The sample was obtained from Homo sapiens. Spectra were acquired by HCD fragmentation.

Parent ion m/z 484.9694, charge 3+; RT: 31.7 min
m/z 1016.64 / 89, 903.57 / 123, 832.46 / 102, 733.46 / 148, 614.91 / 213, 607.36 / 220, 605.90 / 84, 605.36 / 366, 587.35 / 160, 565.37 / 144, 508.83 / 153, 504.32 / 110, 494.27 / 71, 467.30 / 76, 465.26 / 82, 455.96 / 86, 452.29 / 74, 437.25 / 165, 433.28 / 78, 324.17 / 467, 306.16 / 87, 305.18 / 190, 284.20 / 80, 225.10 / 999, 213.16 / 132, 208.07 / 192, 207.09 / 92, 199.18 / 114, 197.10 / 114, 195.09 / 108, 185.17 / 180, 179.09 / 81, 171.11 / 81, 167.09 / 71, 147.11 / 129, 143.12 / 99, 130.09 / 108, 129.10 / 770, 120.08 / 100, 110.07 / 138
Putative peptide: SHVIIGLKTAKGTK
Estimated probability: 0.99
Modifications: none; Chemical formula: C65H117N19O18; Error: +2.7 ppm; Intensity explained: 85%; From protein: RuvB-like 1 (RUVBL1, Q9Y265); Organism: Homo sapiens; Precursor neutral mass: 1451.886 Da; Residues whose order the peaks leave open: G12-T13
Interpreted peaks: Imm-H 110.07 | y1-H2O 129.10 | y1-NH3 130.09 | int. IG-CO 143.12 | y1 147.11 | int. IG 171.11 | int. VI-CO 185.17 | a2 197.10 | b2-H2O 207.09 | int. VI 213.16 | b2 225.10 | int. IIG 284.20 | y3 305.18 | b3-H2O 306.16 | b3 324.17 | y4 433.28 | b4 437.25 | y9++ 452.29 | y13+++ 455.96 | y5 504.32 | y10++ 508.83 | y11++ 565.37 | y6-H2O 587.35 | y6 605.36 | y12-H2O++ 605.90 | b6 607.36 | y12++ 614.91 | y7 733.46 | y9 903.57 | y10 1016.64